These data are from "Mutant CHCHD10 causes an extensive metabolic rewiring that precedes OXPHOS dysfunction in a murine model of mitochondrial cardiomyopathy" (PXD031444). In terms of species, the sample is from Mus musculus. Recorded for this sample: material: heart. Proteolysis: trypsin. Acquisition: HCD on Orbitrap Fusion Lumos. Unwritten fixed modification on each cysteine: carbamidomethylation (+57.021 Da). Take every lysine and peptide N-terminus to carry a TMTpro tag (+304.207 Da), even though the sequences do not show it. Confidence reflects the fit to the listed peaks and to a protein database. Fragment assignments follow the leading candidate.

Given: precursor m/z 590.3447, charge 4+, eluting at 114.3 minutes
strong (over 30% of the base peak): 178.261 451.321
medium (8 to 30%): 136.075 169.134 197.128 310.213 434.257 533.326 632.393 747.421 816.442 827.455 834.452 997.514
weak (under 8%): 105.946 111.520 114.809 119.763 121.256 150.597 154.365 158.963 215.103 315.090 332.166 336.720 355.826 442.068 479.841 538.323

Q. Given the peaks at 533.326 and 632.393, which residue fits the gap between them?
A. The match is valine (V): gap 99.067, residue mass 99.068.

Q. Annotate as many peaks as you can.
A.
imm. Y 136.08
int(PV-CO) 169.13
int(PV) 197.13
int(VD) 215.10
int(LPV) 310.21
b1 434.26
y1 451.32
b2 533.33
int(PVILD) 538.32
b3 632.39
b4 747.42
b5-H2O 816.44
b5 834.45
b6 997.51

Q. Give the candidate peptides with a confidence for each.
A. EVVDSYLPVILDM[Oxidation]IK (0.99)

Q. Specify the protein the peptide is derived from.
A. Prosaposin (Psap, Q61207), residues 108 to 122.